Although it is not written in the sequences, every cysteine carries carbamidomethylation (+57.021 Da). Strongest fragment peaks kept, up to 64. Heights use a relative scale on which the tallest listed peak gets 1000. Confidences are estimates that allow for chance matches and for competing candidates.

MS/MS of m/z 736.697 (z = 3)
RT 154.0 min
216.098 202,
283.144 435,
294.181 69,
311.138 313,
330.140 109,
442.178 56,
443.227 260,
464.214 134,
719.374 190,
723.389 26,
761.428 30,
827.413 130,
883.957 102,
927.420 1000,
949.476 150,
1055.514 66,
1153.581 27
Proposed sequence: YFMLKQDNIKPEEYFSR
Estimated confidence: good
Mods: none | Chemical formula: C102H150N24O29S | Cleavages seen: 5 of 16 | Protein match: Phosphonate transport system-binding protein (ptxB, Q88PM6) | Neutral mass: 2207.069 Da | Stretches of unproven order: Y1-F2, K5-I9, P11-R17
Annotation: y7 (927.420) | y7^2 (464.214) | y8 (1055.514) | y13^2 (827.413) | y14^2 (883.957) | y15^2 (949.476) | b2 (311.138) | b3 (442.178) | a2 (283.144)

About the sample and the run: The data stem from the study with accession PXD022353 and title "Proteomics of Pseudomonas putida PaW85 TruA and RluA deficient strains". Material from Pseudomonas putida KT2440 was analysed. Sample details: strain: PaW85 (KT2440 isogenic); material: whole cells; genotype: rluA deletion; medium: M9 glucose + casamino acids; time: mid-log phase. The peptides result from digestion with trypsin. Note that the instrument was LTQ Orbitrap XL.